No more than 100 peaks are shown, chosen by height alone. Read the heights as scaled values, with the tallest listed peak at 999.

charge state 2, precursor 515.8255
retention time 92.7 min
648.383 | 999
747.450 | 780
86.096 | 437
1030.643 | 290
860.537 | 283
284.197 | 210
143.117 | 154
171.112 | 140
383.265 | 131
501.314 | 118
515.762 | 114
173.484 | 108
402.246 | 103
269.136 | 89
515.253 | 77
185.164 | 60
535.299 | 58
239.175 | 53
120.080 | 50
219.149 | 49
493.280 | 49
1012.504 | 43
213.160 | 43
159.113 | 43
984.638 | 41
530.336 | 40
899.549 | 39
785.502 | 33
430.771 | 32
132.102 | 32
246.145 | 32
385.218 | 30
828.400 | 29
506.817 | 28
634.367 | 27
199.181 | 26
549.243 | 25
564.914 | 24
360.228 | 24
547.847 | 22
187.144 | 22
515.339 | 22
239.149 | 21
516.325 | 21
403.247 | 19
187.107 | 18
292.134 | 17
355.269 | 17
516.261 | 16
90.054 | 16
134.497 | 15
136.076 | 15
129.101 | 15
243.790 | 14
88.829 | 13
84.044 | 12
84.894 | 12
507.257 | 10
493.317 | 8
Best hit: GLLVFVRNL
Chance of being right: 99%
Mods: none | Share of listed intensity explained: 78% | Species: Homo sapiens | Neutral mass: 1029.636 Da | Order not shown by the fragments: G1-L2
Fragment matches: 86.10 immonium L/I; 120.08 immonium F; 132.10 y(1); 143.12 a(2); 171.11 b(2); 185.16 internal LV-CO; 213.16 internal LV; 246.15 y(2); 284.20 b(3); 355.27 a(4); 360.23 internal LVF; 383.27 b(4); 385.22 y(3)-NH3; 402.25 y(3); 403.25 internal FVR; 430.77 y(7)++; 501.31 y(4); 506.82 p-H2O++; 530.34 b(5); 648.38 y(5); 747.45 y(6); 785.50 b(7); 860.54 y(7); 899.55 b(8); 1030.64 p

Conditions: The material is from Homo sapiens. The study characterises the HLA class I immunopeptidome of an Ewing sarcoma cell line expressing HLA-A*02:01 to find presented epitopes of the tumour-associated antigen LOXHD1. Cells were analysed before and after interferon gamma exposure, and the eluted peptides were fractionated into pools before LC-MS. Undigested sample; no protease applied. Tandem mass spectra were obtained on Orbitrap Fusion.